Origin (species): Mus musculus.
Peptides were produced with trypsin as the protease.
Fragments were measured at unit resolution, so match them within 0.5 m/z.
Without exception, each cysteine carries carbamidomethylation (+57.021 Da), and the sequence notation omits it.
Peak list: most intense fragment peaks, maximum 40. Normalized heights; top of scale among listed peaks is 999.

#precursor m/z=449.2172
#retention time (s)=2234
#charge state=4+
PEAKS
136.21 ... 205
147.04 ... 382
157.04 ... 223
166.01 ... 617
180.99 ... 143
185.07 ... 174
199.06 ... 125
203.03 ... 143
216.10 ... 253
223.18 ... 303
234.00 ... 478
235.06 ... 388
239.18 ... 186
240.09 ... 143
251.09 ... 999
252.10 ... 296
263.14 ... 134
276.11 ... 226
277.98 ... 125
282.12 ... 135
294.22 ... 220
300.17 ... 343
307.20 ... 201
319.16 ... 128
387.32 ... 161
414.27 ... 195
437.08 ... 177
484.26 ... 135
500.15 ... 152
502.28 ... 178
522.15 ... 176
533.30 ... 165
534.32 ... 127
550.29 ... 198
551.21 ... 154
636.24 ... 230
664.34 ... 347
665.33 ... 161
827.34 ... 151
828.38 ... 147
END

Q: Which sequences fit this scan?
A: IHPSDSDTNYNQKFK (prob. 0.99)

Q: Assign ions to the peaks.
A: b2 = 251.09; y1 = 147.04; y5 = 664.34; a2 = 223.18; y2 = 294.22; y4 = 550.29; y6++ = 414.27; y8++ or a5 = 522.15; y4-NH3 = 533.30; y5 13C = 665.33; y6 = 827.34; b9++ = 484.26; b6++ = 319.16